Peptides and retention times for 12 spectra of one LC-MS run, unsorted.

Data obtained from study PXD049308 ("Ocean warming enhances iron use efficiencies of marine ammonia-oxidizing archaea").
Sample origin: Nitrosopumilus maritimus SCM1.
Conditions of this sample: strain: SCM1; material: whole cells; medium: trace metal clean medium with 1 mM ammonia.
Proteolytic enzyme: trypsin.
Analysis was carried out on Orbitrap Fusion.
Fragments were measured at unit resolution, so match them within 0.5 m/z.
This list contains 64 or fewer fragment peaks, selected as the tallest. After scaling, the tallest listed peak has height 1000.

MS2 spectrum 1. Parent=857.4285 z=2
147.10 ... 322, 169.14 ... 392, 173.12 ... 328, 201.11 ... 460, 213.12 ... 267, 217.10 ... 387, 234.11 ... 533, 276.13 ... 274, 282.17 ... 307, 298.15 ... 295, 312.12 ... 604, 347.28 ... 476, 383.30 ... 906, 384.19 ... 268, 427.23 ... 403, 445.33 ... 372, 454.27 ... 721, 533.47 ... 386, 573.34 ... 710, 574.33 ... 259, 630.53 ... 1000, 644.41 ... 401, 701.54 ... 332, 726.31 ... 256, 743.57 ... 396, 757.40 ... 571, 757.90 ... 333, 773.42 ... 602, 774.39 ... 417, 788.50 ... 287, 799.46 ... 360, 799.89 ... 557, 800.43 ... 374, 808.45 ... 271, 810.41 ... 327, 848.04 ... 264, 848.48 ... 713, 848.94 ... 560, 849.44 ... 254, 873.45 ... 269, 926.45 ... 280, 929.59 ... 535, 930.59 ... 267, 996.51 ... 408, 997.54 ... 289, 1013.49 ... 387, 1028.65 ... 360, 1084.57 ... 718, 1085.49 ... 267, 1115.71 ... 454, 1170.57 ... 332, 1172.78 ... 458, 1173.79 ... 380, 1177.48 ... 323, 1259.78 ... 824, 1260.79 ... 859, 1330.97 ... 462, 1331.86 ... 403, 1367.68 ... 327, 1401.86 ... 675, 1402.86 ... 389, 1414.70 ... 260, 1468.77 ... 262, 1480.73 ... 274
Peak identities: {"b(11)+": 1084.57, "precursor-H2O++": 848.48, "y(14)++": 757.40, "y(2)+": 234.11, "y(3)+": 347.28, "b(2)+": 201.11, "y(9)+": 996.51, "b(10)+": 1013.49, "y(4)+": 533.47, "y(6)+": 701.54, "y(11)+": 1170.57, "a(2)+": 173.12, "b(13)+": 1367.68, "y(1)+": 147.10, "b(3)-H2O+": 282.17, "y(9)+ M+1": 997.54, "y(7)+": 788.50, "b(9)+": 926.45, "b(14)+": 1480.73, "b(11)+ M+1": 1085.49, "y(13)+": 1414.70}
Plausible peptides:
  VTVEDSSHASAPWLSK (confidence 99%)
Elution time: 20.2 minutes

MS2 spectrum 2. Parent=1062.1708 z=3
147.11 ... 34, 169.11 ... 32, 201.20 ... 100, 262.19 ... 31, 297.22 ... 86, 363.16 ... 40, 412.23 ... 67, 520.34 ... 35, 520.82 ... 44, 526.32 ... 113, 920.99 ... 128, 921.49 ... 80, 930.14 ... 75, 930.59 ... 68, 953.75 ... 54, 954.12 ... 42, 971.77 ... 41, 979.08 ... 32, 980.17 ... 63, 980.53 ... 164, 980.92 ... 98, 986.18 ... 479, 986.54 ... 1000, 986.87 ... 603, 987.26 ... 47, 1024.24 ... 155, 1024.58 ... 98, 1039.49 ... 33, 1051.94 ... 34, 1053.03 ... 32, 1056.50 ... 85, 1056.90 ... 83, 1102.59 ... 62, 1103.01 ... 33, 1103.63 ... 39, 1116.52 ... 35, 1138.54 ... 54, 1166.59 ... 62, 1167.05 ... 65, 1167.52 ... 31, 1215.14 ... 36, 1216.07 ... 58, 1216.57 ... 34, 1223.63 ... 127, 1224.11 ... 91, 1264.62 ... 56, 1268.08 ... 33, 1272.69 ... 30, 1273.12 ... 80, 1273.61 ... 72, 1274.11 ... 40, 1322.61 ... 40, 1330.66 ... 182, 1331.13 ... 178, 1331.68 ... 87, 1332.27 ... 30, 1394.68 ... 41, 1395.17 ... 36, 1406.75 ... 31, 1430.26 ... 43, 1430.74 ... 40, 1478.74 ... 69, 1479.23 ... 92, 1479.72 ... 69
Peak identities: {"y(27)+++": 986.54, "y(28)+++": 1024.24, "y(16)++": 920.99, "y(22)++": 1223.63, "y(4)+": 526.32, "a(2)+": 201.20, "precursor-H2O+++": 1056.50, "y(27)++": 1478.74, "y(19)++": 1102.59, "y(21)++": 1166.59, "b(23)++": 1216.07, "y(26)++": 1430.26, "y(3)+": 363.16, "y(8)++": 520.34, "y(1)+": 147.11, "y(18)++": 1051.94, "y(8)+": 1039.49, "y(2)+": 262.19, "b(24)++": 1272.69}
Plausible peptides:
  DIPAKDVNGATFDGTGLTEQDERLDYTDK (confidence 99%)
Elution time: 26.7 minutes

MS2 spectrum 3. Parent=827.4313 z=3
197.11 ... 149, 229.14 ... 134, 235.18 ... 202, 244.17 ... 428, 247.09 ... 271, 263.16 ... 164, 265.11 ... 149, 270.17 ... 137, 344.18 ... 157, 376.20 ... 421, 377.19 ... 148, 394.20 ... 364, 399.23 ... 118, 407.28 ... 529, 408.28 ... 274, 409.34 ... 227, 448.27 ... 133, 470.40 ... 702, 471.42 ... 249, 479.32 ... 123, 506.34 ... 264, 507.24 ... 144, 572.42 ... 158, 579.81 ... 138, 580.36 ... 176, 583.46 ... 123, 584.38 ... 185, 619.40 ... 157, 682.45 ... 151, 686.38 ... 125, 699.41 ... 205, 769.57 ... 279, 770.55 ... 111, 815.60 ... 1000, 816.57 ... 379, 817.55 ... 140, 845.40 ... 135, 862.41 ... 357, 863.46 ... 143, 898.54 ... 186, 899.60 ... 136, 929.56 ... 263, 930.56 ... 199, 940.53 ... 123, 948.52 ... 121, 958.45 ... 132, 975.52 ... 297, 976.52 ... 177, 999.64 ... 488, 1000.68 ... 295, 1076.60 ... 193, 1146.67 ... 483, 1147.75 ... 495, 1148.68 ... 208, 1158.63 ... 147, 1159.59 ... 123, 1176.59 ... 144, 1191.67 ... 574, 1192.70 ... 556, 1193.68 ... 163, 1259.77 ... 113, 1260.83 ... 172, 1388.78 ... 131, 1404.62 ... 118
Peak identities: {"y(7)+": 815.60, "y(10)+": 1191.67, "y(3)+": 407.28, "y(20)-H2O++": 1146.67, "y(2)+": 244.17, "y(7)+ M+1": 816.57, "b(8)+": 862.41, "b(9)+": 975.52, "y(4)+": 506.34, "y(8)+": 929.56, "b(7)+": 699.41, "y(8)+ M+1": 930.56, "y(9)+": 1076.60, "b(6)+": 584.38, "b(9)+ M+1": 976.52, "y(5)+": 619.40, "b(21)-H2O++ or b(11)-H2O+": 1158.63, "b(11)+": 1176.59, "b(8)+ M+1": 863.46, "b(11)-H2O++": 579.81, "b(3)+": 270.17, "b(8)-NH3+": 845.40, "b(9)-NH3+": 958.45, "b(4)+": 399.23, "b(13)+": 1404.62}
Plausible peptides:
  LGVENADYINSIDFNPVIVYPK (confidence 99%)
Elution time: 46.1 minutes

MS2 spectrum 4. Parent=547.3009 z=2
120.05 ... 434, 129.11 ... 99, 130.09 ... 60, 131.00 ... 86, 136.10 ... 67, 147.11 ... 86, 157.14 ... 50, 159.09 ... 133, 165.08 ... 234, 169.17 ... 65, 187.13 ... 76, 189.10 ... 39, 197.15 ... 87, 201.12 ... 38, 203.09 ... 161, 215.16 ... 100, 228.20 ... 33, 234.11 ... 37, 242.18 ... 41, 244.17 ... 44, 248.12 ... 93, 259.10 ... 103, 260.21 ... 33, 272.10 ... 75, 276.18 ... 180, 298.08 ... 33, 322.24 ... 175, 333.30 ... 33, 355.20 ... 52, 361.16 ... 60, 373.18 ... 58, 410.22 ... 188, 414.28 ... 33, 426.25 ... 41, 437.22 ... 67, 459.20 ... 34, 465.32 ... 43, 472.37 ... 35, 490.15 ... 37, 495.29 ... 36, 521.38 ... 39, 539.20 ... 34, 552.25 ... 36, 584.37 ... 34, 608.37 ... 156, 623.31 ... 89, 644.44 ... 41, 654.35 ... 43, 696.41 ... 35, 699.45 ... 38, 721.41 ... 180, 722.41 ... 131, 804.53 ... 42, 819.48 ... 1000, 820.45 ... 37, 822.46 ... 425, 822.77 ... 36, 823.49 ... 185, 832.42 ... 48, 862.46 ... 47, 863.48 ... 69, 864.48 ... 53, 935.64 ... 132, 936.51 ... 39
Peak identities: {"y(7)+": 822.46, "y(6)+": 721.41, "y(5)+": 608.37, "b(2)+": 159.09, "y(8)+": 935.64, "y(1)-H2O+": 129.11, "y(2)+": 248.12, "a(2)+": 131.00, "y(1)+": 147.11, "b(3)+": 272.10, "b(4)+": 373.18, "b(4)-H2O+": 355.20, "a(3)+": 244.17, "y(7)-H2O+": 804.53, "y(8)+ M+1": 936.51, "y(4)+": 521.38}
Plausible peptides:
  SAITLSC(+57.02)ITK (confidence 99%)
Elution time: 21.6 minutes

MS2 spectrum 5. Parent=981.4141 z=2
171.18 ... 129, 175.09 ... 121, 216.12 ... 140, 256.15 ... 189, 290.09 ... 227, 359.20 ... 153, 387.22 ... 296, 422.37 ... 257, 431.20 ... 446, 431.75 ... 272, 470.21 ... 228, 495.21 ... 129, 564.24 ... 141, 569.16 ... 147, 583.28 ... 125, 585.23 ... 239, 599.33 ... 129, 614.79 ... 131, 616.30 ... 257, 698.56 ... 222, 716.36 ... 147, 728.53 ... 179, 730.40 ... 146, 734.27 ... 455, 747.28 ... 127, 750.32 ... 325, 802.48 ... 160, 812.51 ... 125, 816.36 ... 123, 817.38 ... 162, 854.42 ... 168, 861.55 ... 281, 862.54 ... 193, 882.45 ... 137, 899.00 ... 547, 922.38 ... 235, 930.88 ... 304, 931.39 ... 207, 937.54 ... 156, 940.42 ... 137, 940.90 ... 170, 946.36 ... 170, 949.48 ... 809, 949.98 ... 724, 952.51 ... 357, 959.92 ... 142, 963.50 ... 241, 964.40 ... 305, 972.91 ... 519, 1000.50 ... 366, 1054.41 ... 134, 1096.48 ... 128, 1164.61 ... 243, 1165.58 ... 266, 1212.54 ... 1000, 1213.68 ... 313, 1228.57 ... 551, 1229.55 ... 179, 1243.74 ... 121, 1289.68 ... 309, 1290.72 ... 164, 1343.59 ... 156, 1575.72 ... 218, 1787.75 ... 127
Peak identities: {"y(11)+": 1228.57, "b(7)+": 734.27, "y(17)++": 930.88, "b(4)+": 387.22, "y(5)+": 585.23, "b(5)-H2O+": 470.21, "y(2)+": 290.09, "y(6)+": 698.56, "y(14)+": 1575.72, "b(3)+": 256.15, "y(11)+ M+1": 1229.55, "b(9)+": 946.36, "y(12)+": 1343.59, "a(4)+": 359.20, "b(7)-H2O+": 716.36, "y(16)++": 882.45, "y(11)++": 614.79, "a(2)+": 171.18, "b(17)+": 1787.75, "y(7)+": 812.51, "y(1)+": 175.09}
Plausible peptides:
  TPGMTMDPDGM(+15.99)NISAHDR (confidence 90%)
Elution time: 14.0 minutes

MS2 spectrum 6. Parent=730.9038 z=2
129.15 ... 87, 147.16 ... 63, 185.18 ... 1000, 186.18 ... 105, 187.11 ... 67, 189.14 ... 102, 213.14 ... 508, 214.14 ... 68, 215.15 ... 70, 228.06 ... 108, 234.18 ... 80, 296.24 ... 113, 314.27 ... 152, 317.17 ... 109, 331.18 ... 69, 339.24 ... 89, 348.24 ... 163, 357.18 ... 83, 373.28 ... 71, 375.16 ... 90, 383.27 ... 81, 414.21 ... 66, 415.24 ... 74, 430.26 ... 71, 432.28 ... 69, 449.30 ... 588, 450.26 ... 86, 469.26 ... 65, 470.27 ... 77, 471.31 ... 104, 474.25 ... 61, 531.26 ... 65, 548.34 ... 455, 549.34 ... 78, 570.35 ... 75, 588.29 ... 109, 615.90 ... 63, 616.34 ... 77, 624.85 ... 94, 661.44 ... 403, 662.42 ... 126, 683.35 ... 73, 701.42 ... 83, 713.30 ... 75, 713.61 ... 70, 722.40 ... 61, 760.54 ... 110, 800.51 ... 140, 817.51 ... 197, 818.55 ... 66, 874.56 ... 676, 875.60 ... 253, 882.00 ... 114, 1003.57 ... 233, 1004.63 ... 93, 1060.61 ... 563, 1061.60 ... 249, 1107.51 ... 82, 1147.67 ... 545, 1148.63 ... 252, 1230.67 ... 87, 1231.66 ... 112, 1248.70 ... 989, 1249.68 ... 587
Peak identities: {"a(2)+": 185.18, "y(13)+": 1248.70, "y(9)+": 874.56, "y(4)+": 449.30, "y(13)+ M+1": 1249.68, "y(11)+": 1060.61, "y(12)+": 1147.67, "b(2)+": 213.14, "y(5)+": 548.34, "y(6)+": 661.44, "y(9)+ M+1": 875.60, "y(12)+ M+1": 1148.63, "y(11)+ M+1": 1061.60, "y(10)+": 1003.57, "y(8)+": 817.51, "y(3)+": 348.24, "b(3)+": 314.27, "b(9)+": 800.51, "y(6)+ M+1": 662.42, "b(3)-H2O+": 296.24, "y(13)-NH3+": 1231.66, "y(7)+": 760.54, "y(13)++": 624.85, "y(10)+ M+1": 1004.63, "y(1)-H2O+": 129.15, "y(13)-H2O+": 1230.67, "y(4)+ M+1": 450.26, "b(8)+": 701.42, "b(4)-H2O+": 383.27, "y(2)+": 234.18, "y(5)+ M+1": 549.34, "b(6)-NH3+": 570.35, "b(8)-H2O+": 683.35, "a(4)+": 373.28, "a(5)+": 430.26, "y(4)-NH3+": 432.28, "y(3)-NH3+": 331.18, "y(8)+ M+1": 818.55, "y(13)-H2O++": 615.90, "y(1)+": 147.16}
Plausible peptides:
  VITSGEGGVIVTNSK (confidence 99%)
Elution time: 13.1 minutes

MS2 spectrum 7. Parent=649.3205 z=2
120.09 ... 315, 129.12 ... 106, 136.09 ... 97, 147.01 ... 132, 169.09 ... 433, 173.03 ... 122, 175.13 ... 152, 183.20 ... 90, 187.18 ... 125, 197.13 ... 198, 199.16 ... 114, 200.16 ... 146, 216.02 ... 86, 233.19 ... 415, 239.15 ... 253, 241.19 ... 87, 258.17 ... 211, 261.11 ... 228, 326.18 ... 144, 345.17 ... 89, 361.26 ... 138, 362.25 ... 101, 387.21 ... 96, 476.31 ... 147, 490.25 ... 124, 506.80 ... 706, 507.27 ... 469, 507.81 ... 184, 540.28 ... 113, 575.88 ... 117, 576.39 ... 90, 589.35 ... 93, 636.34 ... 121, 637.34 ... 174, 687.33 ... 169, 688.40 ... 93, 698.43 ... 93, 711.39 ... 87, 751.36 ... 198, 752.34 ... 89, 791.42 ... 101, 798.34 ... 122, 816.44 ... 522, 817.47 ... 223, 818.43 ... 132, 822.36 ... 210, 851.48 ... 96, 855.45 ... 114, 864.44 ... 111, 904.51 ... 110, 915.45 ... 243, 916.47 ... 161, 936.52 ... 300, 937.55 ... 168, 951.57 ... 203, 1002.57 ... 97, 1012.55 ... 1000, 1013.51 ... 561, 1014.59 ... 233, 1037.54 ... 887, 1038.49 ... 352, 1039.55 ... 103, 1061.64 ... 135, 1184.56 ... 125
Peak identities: {"y(8)+": 1037.54, "a(2)+": 233.19, "y(8)+ M+1": 1038.49, "imm. F": 120.09, "y(7)+": 936.52, "b(2)+": 261.11, "y(6)+": 822.36, "y(5)+": 751.36, "y(4)+": 637.34, "y(1)+": 175.13, "b(4)+": 476.31, "y(2)+": 361.26, "y(9)+": 1184.56, "y(3)+": 490.25, "b(7)-NH3+": 791.42, "y(5)+ M+1": 752.34}
Plausible peptides:
  IFTNANFEWR (confidence 99%)
Elution time: 32.3 minutes

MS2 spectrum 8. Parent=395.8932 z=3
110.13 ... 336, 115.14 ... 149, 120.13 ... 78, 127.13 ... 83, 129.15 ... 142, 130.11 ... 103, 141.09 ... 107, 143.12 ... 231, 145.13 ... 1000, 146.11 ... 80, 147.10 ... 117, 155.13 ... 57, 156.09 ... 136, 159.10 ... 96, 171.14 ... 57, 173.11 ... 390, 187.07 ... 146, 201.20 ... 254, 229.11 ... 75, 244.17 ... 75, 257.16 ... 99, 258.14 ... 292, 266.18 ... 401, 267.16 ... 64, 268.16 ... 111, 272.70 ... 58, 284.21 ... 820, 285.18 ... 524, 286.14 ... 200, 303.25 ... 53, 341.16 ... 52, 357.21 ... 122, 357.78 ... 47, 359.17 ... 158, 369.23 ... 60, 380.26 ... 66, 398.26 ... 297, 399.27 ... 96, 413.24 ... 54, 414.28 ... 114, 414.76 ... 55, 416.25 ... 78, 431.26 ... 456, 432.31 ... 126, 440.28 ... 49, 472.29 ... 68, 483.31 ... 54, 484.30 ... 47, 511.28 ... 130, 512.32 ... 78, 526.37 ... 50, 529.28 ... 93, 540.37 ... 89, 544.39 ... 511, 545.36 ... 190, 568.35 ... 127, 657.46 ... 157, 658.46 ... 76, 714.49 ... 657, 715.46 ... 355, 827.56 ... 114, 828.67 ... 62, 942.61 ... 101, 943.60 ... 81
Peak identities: {"a(2)+": 145.13, "y(2)+": 284.21, "y(6)+": 714.49, "y(4)+": 544.39, "y(3)+": 431.26, "y(2)-H2O+": 266.18, "b(2)+": 173.11, "y(6)+ M+1": 715.46, "imm. H": 110.13, "y(4)+ M+1": 545.36, "b(4)+": 359.17, "y(5)+": 657.46, "y(1)-H2O+": 129.15, "b(6)-H2O+ or b(10)-H2O++": 511.28, "y(3)+ M+1": 432.31, "y(1)+": 147.10, "y(7)+": 827.56, "y(8)+": 942.61, "b(6)+": 529.28, "imm. F": 120.13, "y(5)+ M+1": 658.46, "b(3)+": 244.17, "b(5)+": 472.29, "y(7)+ M+1": 828.67, "b(8)-H2O++": 369.23, "y(4)++": 272.70, "b(2)-H2O+": 155.13, "y(7)++": 414.76, "y(3)-H2O+": 413.24, "b(4)-H2O+": 341.16, "y(4)-H2O+": 526.37, "y(6)++": 357.78}
Plausible peptides:
  TAADLGILFHK (confidence 99%)
Elution time: 30.1 minutes

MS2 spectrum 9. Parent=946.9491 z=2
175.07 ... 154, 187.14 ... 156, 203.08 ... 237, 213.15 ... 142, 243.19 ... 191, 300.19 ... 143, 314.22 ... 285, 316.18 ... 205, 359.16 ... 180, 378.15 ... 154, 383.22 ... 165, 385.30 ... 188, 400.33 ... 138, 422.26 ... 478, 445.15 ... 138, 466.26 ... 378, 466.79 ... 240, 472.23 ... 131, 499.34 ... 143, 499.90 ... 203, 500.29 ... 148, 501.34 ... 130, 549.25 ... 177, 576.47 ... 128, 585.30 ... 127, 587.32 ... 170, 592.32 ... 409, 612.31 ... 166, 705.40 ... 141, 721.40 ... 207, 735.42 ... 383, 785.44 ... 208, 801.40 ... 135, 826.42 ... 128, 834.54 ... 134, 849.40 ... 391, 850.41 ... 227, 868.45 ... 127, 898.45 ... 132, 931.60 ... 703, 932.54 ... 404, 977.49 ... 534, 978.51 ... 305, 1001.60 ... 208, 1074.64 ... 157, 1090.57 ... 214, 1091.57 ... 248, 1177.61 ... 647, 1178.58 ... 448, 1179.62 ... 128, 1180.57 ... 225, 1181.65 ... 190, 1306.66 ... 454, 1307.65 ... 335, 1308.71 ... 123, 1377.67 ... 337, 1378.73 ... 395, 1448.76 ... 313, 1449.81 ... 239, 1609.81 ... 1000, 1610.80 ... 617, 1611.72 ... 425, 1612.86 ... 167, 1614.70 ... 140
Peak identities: {"y(10)+": 1177.61, "y(8)+": 977.49, "y(3)+": 422.26, "y(11)+": 1306.66, "y(10)+ M+1": 1178.58, "y(5)+": 592.32, "y(7)+": 849.40, "y(12)+": 1377.67, "y(11)+ M+1": 1307.65, "y(13)+": 1448.76, "y(8)+ M+1": 978.51, "y(13)+ M+1": 1449.81, "b(2)+": 203.08, "y(7)+ M+1": 850.41, "y(9)+": 1090.57, "b(8)-H2O+": 785.44, "y(6)+": 721.40, "b(3)+": 316.18, "b(6)+": 587.32, "y(1)+ or a(2)+": 175.07, "b(4)+": 445.15, "b(9)-H2O+": 898.45}
Plausible peptides:
  MALEAAESLQQEGISC(+57.02)R (confidence 99%)
Elution time: 27.7 minutes

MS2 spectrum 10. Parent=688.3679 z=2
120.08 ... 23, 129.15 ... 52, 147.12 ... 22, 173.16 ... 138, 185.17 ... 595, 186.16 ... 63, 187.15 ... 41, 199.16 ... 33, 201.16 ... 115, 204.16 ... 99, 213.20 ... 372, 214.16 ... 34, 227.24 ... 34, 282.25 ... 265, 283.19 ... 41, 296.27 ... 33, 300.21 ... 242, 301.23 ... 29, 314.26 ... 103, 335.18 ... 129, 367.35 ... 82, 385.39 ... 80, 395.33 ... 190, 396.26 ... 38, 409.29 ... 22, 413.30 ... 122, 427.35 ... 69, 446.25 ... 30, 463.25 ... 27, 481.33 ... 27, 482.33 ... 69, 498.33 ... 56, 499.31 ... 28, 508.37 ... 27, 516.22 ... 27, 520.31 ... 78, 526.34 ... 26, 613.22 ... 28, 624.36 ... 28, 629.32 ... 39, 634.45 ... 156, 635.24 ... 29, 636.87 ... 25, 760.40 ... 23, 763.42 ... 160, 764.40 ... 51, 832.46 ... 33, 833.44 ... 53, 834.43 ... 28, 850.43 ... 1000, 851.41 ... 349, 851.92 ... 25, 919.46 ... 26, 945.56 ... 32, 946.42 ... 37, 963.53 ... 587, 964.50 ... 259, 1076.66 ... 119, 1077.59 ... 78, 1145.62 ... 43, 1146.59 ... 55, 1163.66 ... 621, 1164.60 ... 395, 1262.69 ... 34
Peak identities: {"y(8)+": 850.43, "y(11)+": 1163.66, "a(2)+": 185.17, "y(9)+": 963.53, "y(11)+ M+1": 1164.60, "b(2)+": 213.20, "y(8)+ M+1": 851.41, "b(3)-H2O+": 282.25, "y(9)+ M+1": 964.50, "b(3)+": 300.21, "b(4)-H2O+": 395.33, "y(7)+": 763.42, "y(6)+": 634.45, "y(3)+": 335.18, "b(4)+": 413.30, "y(10)+": 1076.66, "y(2)+": 204.16, "a(4)+": 385.39, "y(5)+": 520.31, "y(10)+ M+1": 1077.59, "y(9)++": 482.33, "a(5)+": 498.33, "y(11)-NH3+": 1146.59, "y(8)-NH3+": 833.44, "y(1)-H2O+": 129.15, "y(7)+ M+1": 764.40, "y(11)-H2O+": 1145.62, "y(9)-NH3+": 946.42, "y(12)+": 1262.69, "y(8)-H2O+": 832.46, "y(9)-H2O+": 945.56, "y(4)-NH3+": 446.25, "y(8)-NH3+ M+1": 834.43, "b(5)-H2O+": 508.37, "y(4)+": 463.25, "b(5)+": 526.34, "y(1)+": 147.12}
Plausible peptides:
  LVSLISENGQMGK (confidence 99%)
Elution time: 23.7 minutes

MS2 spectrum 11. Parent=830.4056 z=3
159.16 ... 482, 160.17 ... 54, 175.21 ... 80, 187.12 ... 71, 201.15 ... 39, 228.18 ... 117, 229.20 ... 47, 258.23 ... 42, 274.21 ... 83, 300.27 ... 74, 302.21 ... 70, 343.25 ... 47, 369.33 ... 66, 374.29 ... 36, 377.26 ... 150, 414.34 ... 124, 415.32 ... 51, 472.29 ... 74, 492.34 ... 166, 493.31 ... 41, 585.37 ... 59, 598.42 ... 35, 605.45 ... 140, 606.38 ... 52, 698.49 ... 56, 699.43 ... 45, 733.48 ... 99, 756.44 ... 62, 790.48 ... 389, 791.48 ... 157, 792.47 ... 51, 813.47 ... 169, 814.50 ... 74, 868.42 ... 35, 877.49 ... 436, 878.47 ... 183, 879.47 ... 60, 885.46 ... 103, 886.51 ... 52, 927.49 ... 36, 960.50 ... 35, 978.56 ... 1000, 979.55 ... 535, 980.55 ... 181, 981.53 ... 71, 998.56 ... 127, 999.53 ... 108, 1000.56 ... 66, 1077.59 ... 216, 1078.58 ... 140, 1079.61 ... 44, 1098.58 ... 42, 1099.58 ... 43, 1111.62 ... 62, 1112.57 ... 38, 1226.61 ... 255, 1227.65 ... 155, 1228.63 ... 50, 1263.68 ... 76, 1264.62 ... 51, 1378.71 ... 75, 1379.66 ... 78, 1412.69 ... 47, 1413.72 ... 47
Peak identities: {"y(9)+": 978.56, "y(9)+ M+1": 979.55, "imm. W": 159.16, "y(8)+": 877.49, "y(7)+": 790.48, "b(12)+": 1226.61, "y(10)+": 1077.59, "y(8)+ M+1": 878.47, "y(4)+": 492.34, "y(7)+ M+1": 791.48, "b(12)+ M+1": 1227.65, "y(3)+": 377.26, "y(5)+": 605.45, "y(10)+ M+1": 1078.58, "b(10)+": 998.56, "b(4)+": 414.34, "b(9)+": 885.46, "y(6)+": 733.48, "y(1)+": 175.21, "y(12)+ M+1": 1379.66, "y(11)+": 1263.68, "y(12)+": 1378.71, "b(3)+": 300.27, "b(2)+": 187.12, "b(11)+": 1111.62, "b(8)+": 756.44, "y(5)+ M+1": 606.38, "b(9)+ M+1": 886.51, "y(11)+ M+1": 1264.62, "b(13)+": 1412.69, "b(13)+ M+1": 1413.72, "b(11)+ M+1": 1112.57, "b(6)+": 598.42, "y(9)-H2O+": 960.50, "b(9)-NH3+": 868.42}
Plausible peptides:
  ADLNPSSAELLDWVTSGQIDAMR (confidence 99%)
Elution time: 53.6 minutes

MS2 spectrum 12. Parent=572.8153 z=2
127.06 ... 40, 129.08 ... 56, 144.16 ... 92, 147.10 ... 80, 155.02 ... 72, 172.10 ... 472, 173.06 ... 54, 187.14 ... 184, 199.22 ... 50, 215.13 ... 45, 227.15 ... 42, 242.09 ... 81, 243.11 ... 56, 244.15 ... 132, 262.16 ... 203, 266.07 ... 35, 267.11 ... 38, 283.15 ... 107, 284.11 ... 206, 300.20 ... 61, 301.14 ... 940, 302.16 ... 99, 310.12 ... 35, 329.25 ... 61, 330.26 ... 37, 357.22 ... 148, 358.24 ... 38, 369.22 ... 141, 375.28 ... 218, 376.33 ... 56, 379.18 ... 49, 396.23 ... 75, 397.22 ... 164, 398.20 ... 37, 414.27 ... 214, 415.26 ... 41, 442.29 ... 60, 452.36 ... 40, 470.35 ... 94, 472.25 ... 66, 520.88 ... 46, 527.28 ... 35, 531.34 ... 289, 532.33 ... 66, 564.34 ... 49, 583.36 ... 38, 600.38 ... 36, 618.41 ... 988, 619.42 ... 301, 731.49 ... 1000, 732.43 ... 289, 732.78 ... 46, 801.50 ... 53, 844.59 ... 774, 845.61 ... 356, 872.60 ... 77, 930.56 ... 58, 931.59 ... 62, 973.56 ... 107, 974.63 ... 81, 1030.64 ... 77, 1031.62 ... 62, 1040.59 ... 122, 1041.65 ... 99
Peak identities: {"y(7)+": 731.49, "y(6)+": 618.41, "b(3)+": 301.14, "y(8)+": 844.59, "b(2)+": 172.10, "y(8)+ M+1": 845.61, "y(6)+ M+1": 619.42, "y(5)+": 531.34, "y(7)+ M+1": 732.43, "y(3)+": 375.28, "b(4)+": 414.27, "b(3)-NH3+": 284.11, "y(2)+": 262.16, "b(4)-NH3+": 397.22, "y(3)-H2O+ or y(7)-H2O++": 357.22, "y(2)-H2O+": 244.15, "y(9)+": 973.56, "b(3)-H2O+": 283.15, "a(2)+": 144.16, "y(9)+ M+1": 974.63, "y(1)+": 147.10, "y(10)+": 1030.64, "b(4)-H2O+": 396.23, "b(2)-NH3+": 155.02, "y(5)+ M+1": 532.33, "y(10)+ M+1": 1031.62, "y(3)+ M+1": 376.33, "y(1)-H2O+": 129.08, "b(4)+ M+1": 415.26, "b(4)-NH3+ M+1": 398.20, "y(6)-H2O+": 600.38, "b(5)+": 527.28}
Plausible peptides:
  NGELISGVIDK (confidence 99%)
Elution time: 22.8 minutes